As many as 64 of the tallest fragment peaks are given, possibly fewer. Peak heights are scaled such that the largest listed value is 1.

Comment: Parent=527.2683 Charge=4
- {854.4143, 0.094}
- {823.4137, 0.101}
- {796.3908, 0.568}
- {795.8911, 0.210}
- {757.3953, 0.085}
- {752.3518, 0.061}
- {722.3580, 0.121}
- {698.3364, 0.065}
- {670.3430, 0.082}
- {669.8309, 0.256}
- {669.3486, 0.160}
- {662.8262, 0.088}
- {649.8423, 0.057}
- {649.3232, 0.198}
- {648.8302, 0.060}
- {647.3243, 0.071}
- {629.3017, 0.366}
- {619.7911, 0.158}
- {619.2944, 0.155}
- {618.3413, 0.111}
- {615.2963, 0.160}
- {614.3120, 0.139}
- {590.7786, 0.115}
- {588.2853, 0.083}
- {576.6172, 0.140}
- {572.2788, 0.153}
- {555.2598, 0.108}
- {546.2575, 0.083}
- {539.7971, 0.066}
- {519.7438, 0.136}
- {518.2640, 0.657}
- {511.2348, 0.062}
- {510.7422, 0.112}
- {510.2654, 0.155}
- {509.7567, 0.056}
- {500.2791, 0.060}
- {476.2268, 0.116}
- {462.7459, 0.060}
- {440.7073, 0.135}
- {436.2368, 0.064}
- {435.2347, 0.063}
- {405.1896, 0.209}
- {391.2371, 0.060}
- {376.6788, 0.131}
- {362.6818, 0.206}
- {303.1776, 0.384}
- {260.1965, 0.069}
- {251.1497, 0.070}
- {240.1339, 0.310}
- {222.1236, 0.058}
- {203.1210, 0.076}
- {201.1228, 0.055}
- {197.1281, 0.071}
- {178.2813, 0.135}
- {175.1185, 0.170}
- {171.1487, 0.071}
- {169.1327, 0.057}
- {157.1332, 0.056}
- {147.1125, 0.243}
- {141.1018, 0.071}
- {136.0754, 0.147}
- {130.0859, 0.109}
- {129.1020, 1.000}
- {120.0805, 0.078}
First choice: [+42.0106]-MIRNGHGAASAAGLKGPGDQR
Posterior probability: 0.90
Next best: nothing close
Modifications: acetylation on the N-terminus
Elemental formula: C86H144N32O28S
Calculated mass: 2105.0549 Da
Error: -5.1 ppm
Explained intensity: 23%
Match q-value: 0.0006
Observed mass: 2105.044 Da
Interpreted peaks: y1 +R 175.1185; y2 +Q 303.1776; y5 +PGD 572.2788; y6 +G 629.3017; y7 +K 757.3953; y14(2+) 649.8423; b3(2+) +[+42.0106]-MIR 222.1236; b5 +NG 614.3120; y5-NH3 555.2598; y15-H2O(2+) 669.3486; y15-NH3(2+) 669.8309; y18-H2O(2+) 823.4137; b10-NH3(2+) 510.7422; b11-NH3(2+) 546.2575

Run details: Sample from Mus musculus. Experimental condition: material: chromatoid body from testis; genotype: control (Smg6 floxed, Ngn3-Cre negative); extract: DDX4 immunoprecipitation (chromatoid body isolation). Proteins were subjected to digestion with trypsin. Instrument used: LTQ Orbitrap Elite. Fragmentation used: HCD.